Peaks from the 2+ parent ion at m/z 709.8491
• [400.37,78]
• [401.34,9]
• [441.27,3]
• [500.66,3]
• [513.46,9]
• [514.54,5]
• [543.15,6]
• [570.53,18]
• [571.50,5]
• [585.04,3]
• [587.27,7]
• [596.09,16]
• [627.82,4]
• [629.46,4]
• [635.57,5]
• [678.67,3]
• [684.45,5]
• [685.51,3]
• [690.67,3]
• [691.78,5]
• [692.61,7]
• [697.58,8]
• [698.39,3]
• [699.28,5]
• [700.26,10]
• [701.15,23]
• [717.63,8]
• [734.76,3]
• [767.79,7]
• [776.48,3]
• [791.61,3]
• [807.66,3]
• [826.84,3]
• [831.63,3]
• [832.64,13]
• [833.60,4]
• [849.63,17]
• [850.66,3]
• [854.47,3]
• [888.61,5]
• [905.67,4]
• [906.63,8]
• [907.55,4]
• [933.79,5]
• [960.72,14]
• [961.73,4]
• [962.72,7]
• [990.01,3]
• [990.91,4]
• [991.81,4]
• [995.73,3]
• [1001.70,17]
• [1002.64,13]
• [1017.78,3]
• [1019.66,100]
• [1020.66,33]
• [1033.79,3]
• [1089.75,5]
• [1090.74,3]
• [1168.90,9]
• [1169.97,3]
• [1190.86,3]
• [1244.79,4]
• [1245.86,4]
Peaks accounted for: 400.37 (y3) | 401.34 (y3 isotope) | 513.46 (y4) | 570.53 (y5) | 571.50 (y5 isotope) | 596.09 (y10²⁺) | 684.45 (b6-H2O) | 701.15 (parent-H2O²⁺) | 717.63 (y6) | 831.63 (b7-H2O) | 832.64 (y7) | 833.60 (y7 isotope) | 849.63 (b7) | 850.66 (b7 isotope) | 888.61 (b8-H2O) | 906.63 (b8) | 907.55 (b8 isotope) | 960.72 (y8) | 961.73 (y8 isotope) | 1001.70 (b9-H2O) | 1019.66 (b9) | 1020.66 (b9 isotope) | 1089.75 (y9) | 1090.74 (y9 isotope) | 1190.86 (y10) | 1244.79 (b11) | 1245.86 (b11 isotope)
Match: DLTEQDFGLPQR [0.99]
Modified residues: none; Chemical formula: C61H95N17O22; Theoretical neutral mass: 1417.6838 Da; Share of listed intensity explained: 71%; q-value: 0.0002; Order not fixed by the main ion series: D1-L2, P10-Q11

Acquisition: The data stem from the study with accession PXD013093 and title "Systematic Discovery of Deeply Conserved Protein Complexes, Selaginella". Origin (species): Selaginella moellendorffii. Conditions of this sample: run type: fraction series; material: green tissue; extract: native protein extract, size exclusion chromatography; fraction: SEC fraction 23. Digestion was done with trypsin. Instrument = Orbitrap Fusion Lumos. Fragment tolerance: 0.5 m/z.